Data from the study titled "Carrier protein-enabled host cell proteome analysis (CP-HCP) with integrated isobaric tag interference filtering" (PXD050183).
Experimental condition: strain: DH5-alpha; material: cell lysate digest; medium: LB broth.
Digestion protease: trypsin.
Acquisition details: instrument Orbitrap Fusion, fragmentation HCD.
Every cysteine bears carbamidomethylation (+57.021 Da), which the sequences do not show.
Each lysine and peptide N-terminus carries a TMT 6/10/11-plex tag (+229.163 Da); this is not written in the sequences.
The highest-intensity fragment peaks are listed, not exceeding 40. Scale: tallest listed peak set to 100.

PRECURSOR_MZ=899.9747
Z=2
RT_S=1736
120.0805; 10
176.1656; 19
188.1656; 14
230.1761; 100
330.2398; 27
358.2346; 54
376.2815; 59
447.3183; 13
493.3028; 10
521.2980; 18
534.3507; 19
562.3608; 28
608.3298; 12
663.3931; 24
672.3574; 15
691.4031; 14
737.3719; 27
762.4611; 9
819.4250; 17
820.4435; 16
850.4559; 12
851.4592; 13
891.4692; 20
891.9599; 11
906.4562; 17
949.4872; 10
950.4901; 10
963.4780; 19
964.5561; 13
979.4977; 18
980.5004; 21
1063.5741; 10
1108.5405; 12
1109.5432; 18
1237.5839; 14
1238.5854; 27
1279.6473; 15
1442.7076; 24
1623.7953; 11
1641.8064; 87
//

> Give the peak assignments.
330.2398 a1
358.2346 b1
376.2815 y1
493.3028 a2
521.2980 b2
562.3608 y2
608.3298 b3
691.4031 y3
737.3719 b4
820.4435 y4
850.4559 b5
851.4592 b5 M+1
891.4692 precursor-17^2
949.4872 y5
950.4901 y5 M+1
979.4977 b6
980.5004 b6 M+1
1108.5405 b7
1237.5839 b8

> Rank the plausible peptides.
1. QYSELEEEWK | high, 99%